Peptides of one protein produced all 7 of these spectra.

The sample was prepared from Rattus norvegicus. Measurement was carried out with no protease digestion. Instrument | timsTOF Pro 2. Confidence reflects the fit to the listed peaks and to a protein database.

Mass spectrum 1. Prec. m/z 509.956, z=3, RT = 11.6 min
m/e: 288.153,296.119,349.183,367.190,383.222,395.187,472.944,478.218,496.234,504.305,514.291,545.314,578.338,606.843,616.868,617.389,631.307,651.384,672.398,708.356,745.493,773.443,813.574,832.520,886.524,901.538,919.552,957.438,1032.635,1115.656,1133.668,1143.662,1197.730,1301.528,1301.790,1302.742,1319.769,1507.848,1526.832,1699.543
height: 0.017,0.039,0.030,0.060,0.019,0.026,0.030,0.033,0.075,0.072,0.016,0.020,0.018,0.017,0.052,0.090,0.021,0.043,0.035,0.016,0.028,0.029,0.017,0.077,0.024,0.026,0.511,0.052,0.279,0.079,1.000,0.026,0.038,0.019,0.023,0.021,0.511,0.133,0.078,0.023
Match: (-17.03)-QPSVTISSKIQKTK (99%)
Labelled peaks:
* 288.153 = int SVT
* 296.119 = b3
* 367.190 = a4
* 395.187 = b4
* 472.944 = y13³⁺
* 478.218 = b5-H2O
* 496.234 = b5
* 504.305 = y4
* 616.868 = y11²⁺
* 617.389 = y5
* 651.384 = y12-H2O²⁺
* 745.493 = y6
* 832.520 = y7
* 901.538 = y8-H2O
* 919.552 = y8
* 1032.635 = y9
* 1115.656 = y10-H2O
* 1133.668 = y10
* 1301.790 = y12-H2O
* 1302.742 = y12-NH3
* 1319.769 = y12

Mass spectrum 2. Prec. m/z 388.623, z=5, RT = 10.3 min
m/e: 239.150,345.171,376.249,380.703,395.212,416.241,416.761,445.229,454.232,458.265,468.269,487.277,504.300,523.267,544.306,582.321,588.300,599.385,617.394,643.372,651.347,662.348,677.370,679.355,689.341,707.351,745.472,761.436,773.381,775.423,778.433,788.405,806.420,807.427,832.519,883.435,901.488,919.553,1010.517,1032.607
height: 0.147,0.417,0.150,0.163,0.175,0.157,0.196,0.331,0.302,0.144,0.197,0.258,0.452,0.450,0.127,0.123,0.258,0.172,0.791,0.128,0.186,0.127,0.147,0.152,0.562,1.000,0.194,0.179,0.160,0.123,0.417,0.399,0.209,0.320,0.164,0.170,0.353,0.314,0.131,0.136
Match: THRQPSVTISSKIQKTK (99%)
Labelled peaks:
* 345.171 = b6-H2O²⁺
* 376.249 = y3
* 395.212 = b3
* 416.241 = int ISSK
* 416.761 = y7²⁺
* 445.229 = b8-H2O²⁺
* 454.232 = b8²⁺
* 487.277 = y4-NH3
* 504.300 = y4
* 523.267 = b4
* 599.385 = y5-H2O
* 617.394 = y5
* 679.355 = a6
* 689.341 = b6-H2O
* 707.351 = b6
* 745.472 = y6
* 778.433 = a7
* 788.405 = b7-H2O
* 806.420 = b7
* 832.519 = y7
* 919.553 = y8
* 1032.607 = y9

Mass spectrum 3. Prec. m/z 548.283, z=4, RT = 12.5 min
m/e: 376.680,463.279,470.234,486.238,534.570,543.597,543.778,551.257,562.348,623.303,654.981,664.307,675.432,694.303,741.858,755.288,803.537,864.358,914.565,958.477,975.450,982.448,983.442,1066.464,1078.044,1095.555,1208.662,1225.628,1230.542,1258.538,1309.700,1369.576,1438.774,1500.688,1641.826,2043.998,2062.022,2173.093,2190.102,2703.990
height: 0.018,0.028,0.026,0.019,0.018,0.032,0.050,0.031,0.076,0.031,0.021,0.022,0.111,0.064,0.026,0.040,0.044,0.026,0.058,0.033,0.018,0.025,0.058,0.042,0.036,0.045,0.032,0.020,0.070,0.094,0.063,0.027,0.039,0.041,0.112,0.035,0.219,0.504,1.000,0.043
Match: KVEEHEETFEEKLVSTKK (99%)
Labelled peaks:
* 376.680 = b6²⁺
* 463.279 = y4
* 486.238 = b4
* 543.597 = b13³⁺
* 543.778 = prec-H2O⁴⁺
* 562.348 = y5
* 623.303 = b5
* 654.981 = y16³⁺
* 675.432 = y6
* 694.303 = b11²⁺
* 803.537 = y7
* 864.358 = b7-NH3
* 914.565 = y8-H2O
* 958.477 = b16²⁺
* 982.448 = b8
* 1095.555 = prec²⁺
* 1208.662 = y10
* 1230.542 = a10
* 1258.538 = b10
* 1309.700 = y11
* 1369.576 = b11-H2O
* 1438.774 = y12
* 2043.998 = b17
* 2062.022 = y17
* 2190.102 = prec

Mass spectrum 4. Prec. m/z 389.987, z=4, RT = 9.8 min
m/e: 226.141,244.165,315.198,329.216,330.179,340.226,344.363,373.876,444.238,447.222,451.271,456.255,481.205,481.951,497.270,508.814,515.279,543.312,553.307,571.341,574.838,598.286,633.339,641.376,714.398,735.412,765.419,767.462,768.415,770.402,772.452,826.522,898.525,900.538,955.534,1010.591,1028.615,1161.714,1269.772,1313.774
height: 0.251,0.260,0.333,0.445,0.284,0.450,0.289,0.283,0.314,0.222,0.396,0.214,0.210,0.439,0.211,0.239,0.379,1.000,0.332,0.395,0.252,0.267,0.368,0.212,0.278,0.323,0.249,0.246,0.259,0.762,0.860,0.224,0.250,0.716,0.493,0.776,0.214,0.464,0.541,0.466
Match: ISSKIQKTKVEAPK (99%)
Labelled peaks:
* 244.165 = y2
* 315.198 = y3
* 329.216 = int SKI
* 444.238 = y4
* 481.951 = y13³⁺
* 543.312 = y5
* 571.341 = y10²⁺
* 767.462 = b7-H2O
* 772.452 = y7
* 900.538 = y8
* 1010.591 = y9-H2O
* 1028.615 = y9
* 1269.772 = y11
* 1313.774 = b12

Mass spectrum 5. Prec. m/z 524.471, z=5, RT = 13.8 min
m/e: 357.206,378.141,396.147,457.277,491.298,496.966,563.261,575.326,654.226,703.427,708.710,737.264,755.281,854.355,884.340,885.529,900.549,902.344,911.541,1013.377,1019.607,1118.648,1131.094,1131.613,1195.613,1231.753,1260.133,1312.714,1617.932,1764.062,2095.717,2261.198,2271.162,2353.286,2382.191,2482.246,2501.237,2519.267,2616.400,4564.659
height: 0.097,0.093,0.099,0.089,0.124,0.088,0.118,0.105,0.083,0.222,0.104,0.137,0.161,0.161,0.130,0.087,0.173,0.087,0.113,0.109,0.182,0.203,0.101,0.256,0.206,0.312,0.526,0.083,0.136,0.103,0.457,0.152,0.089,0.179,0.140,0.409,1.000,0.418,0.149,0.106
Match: VEEHEETFEEKLVSTKKVEKVT (99%)
Labelled peaks:
* 357.206 = int KVE
* 378.141 = int EEH-H2O
* 396.147 = int EEH
* 496.966 = y13³⁺
* 575.326 = y5
* 703.427 = y6
* 708.710 = y18³⁺
* 854.355 = b7
* 1019.607 = y9
* 1118.648 = y10
* 1131.094 = y19²⁺
* 1131.613 = y19²⁺ isotope
* 1195.613 = y20²⁺
* 1231.753 = y11
* 1260.133 = y21²⁺
* 1617.932 = y14
* 2261.198 = y19
* 2382.191 = b20-H2O
* 2482.246 = b21-NH3
* 2501.237 = y21-H2O
* 2519.267 = y21

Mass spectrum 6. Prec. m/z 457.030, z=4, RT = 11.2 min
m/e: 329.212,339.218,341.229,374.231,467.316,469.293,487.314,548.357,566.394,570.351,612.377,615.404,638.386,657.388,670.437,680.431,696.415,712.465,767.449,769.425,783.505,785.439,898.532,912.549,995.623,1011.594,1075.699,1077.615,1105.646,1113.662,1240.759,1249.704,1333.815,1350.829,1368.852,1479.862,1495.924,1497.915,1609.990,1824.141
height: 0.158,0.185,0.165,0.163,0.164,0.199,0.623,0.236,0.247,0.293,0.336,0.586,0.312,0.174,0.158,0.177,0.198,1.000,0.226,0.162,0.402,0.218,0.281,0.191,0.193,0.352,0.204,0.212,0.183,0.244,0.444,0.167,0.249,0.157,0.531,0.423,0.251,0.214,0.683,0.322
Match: SKIQKTKVEAPKLKVQ (99%)
Labelled peaks:
* 329.212 = b3
* 374.231 = y3
* 487.314 = y4
* 566.394 = int PKLKV
* 570.351 = y10²⁺
* 612.377 = y11-NH3²⁺
* 615.404 = y5
* 712.465 = y6
* 783.505 = y7
* 912.549 = y8
* 1011.594 = y9
* 1113.662 = b10
* 1240.759 = y11
* 1350.829 = y12-H2O
* 1368.852 = y12
* 1479.862 = y13-NH3
* 1609.990 = y14

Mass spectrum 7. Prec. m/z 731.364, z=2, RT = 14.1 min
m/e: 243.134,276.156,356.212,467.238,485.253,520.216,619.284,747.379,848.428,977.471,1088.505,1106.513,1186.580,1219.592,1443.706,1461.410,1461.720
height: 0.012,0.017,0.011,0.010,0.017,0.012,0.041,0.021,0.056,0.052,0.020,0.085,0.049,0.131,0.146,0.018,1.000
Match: EIIEETKVEDEK (99%)
Labelled peaks:
* 243.134 = b2
* 276.156 = y2
* 356.212 = b3
* 467.238 = b4-H2O
* 485.253 = b4
* 520.216 = y4
* 619.284 = y5
* 747.379 = y6
* 848.428 = y7
* 977.471 = y8
* 1088.505 = y9-H2O
* 1106.513 = y9
* 1186.580 = b10
* 1219.592 = y10
* 1461.720 = prec

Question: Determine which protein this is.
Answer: Neurofilament medium polypeptide (Nefm, P12839).

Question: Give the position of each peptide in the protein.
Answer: THRQPSVTISSKIQKTK (424-440), QPSVTISSKIQKTK (427-440), ISSKIQKTKVEAPK (432-445), SKIQKTKVEAPKLKVQ (434-449), EIIEETKVEDEK (455-466), KVEEHEETFEEKLVSTKK (812-829), VEEHEETFEEKLVSTKKVEKVT (813-834).

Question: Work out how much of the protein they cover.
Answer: 61 out of 846 residues (7%).